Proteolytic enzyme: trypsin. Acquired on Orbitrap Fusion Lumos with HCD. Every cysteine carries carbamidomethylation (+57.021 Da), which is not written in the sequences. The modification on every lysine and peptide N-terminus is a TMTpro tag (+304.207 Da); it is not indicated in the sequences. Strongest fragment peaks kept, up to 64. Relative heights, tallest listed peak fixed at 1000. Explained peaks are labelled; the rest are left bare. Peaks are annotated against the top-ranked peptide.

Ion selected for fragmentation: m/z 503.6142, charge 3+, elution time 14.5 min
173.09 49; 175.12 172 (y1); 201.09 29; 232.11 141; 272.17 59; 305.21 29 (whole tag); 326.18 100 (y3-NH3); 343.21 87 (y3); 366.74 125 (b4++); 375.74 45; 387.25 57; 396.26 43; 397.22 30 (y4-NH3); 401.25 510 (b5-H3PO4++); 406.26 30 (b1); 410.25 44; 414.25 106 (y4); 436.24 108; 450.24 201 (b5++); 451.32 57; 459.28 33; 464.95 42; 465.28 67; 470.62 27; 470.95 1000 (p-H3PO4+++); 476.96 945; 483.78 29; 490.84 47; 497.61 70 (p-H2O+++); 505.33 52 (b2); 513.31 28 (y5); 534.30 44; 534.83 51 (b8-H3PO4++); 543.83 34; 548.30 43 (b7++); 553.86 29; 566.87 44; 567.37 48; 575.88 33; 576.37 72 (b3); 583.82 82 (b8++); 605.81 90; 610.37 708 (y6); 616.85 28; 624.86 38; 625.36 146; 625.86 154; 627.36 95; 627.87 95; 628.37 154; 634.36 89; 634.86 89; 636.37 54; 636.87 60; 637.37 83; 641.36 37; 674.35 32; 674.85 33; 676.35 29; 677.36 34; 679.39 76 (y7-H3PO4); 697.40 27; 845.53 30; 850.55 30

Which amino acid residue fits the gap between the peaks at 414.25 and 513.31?
It works out to 99.06, which fits valine (V) (residue mass 99.07).

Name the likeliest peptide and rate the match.
TVARS[Phospho]PVAPAR
Confidence: 99%

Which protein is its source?
Transcription factor MafG (MAFG, O15525), residues 120 to 130.

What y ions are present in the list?
y1, y3, y4, y5 and y6.

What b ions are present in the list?
b1, b2, b3, b4, b5, b7 and b8.

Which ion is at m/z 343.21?
The peak at m/z 343.21 is y3: the last 3 residues (PAR), charge 1+.